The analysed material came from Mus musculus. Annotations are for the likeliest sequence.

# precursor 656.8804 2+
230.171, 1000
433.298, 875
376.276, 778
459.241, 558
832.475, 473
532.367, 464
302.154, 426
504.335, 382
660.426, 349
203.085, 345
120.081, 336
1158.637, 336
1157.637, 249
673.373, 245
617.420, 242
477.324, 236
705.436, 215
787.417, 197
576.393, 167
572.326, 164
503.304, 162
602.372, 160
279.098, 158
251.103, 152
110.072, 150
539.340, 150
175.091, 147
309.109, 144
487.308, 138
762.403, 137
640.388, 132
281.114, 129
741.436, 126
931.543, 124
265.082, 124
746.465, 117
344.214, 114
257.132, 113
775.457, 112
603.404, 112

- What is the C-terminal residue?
  K, that is, lysine.

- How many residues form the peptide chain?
  The peptide has 7 residues.

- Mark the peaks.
  376.276 = y1 +K(tmt); 539.340 = y2 +Y; 640.388 = y3 +T; 741.436 = y4 +T; 344.214 = b1 +(tmt)-N; 459.241 = b2 +N(deam); 572.326 = b3 +I; 673.373 = b4 +T; 230.171 = intact tag

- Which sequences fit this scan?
  1. (tmt)-NN(deam)ITTYK(tmt) [very likely, 85%]
2. (tmt)-NN(deam)LTTYK(tmt) [long shot, 15%]
Leucine and isoleucine cannot be told apart here.